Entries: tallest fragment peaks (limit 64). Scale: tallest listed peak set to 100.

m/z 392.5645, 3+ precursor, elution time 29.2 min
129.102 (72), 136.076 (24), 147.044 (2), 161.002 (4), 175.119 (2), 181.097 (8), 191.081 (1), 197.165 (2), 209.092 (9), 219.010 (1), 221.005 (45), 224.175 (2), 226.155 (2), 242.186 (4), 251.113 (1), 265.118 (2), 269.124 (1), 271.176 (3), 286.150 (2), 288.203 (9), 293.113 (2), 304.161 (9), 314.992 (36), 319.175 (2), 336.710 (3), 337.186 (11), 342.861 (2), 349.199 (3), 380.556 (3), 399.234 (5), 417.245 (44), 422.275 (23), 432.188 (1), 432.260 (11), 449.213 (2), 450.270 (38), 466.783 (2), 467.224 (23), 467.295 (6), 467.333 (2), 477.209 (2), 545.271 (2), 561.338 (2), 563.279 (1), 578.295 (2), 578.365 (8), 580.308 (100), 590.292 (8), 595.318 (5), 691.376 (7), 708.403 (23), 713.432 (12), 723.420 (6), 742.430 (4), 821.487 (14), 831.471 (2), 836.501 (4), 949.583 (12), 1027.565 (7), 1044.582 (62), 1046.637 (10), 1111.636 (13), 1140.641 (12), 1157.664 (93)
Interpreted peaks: 288.203 = y2 +RL; 417.245 = y3 +E; 580.308 = y4 +Y; 708.403 = y5 +K; 821.487 = y6 +L; 949.583 = y7 +K; 1046.637 = y8 +P; 1044.582 = b8; 271.176 = y2-17; 399.234 = y3-18; 563.279 = y4-17; 691.376 = y5-17; 466.783 = y7-17(2+); 209.092 = b2-18; 337.186 = b3-18; 450.270 = b4-18; 578.365 = b5-18; 226.155 = int PK; 242.186 = int KL; 265.118 = int YE-28; 286.150 = int ER; 293.113 = int YE; 449.213 = int YER; 467.333 = int PKLK; 136.076 = imm Y
Possible identities:
- EPKLKYERL 99%
Mass error: +0.6 ppm | Matched intensity: 48% | Bond coverage: 8 of 8 | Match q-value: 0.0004 | From protein: Vacuolar protein sorting-associated protein 41 homolog (VPS41, P49754) | Stretches of unproven order: none

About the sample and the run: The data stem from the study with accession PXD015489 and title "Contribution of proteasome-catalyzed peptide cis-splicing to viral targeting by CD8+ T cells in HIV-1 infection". Organism(s): Homo sapiens. Recorded for this sample: strain: C8166; material: T cell line cells; treatment: uninfected; extract: HLA class I-bound peptides (W6/32 immunoprecipitation). Which protease was used? None; the peptides were measured undigested. The measurements were made on Orbitrap Fusion Lumos.